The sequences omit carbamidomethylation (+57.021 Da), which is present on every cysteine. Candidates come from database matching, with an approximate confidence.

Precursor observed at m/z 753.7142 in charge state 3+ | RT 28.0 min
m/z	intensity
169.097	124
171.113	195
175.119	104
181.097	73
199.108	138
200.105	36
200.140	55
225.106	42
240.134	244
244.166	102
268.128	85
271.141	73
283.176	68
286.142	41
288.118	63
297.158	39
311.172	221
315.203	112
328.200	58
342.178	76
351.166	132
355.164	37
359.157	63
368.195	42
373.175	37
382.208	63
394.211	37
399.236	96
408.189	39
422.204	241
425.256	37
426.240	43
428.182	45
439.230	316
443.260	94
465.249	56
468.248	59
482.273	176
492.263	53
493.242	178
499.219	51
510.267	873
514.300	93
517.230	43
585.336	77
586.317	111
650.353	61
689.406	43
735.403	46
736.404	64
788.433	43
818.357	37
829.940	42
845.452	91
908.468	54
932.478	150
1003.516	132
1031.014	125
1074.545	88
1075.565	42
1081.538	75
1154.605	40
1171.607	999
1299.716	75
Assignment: PTSSASATDAAKPAASGGVQSLER [99%]
Precursor error: +3.1 ppm
Explained intensity: 45%
Protein: IclR family transcriptional regulator (OGH68_30625, A0ABY6IHK0)
Taxon: Streptomyces peucetius
Fragment annotation: 1171.607 -> y12; 240.134 -> int(PAA); 171.113 -> a2; 932.478 -> y9; 199.108 -> b2; 1003.516 -> y10; 1031.014 -> y22++; 586.317 -> y12++; 175.119 -> y1; 399.236 -> y3-H2O; 845.452 -> y8; 1074.545 -> y11; 268.128 -> b3-H2O; 342.178 -> int(GGVQ); 1299.716 -> y13; 1081.538 -> y23++; 181.097 -> b2-H2O; 288.118 -> int(ATD); 359.157 -> int(ATDA); 650.353 -> y13++; 908.468 -> y19++; 788.433 -> y7; 286.142 -> b3; 355.164 -> b4-H2O; 373.175 -> b4; 818.357 -> b9

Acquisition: The sample is from Streptomyces peucetius subsp. caesius. Proteins were cut into peptides with trypsin. These are HCD spectra acquired on Q Exactive HF.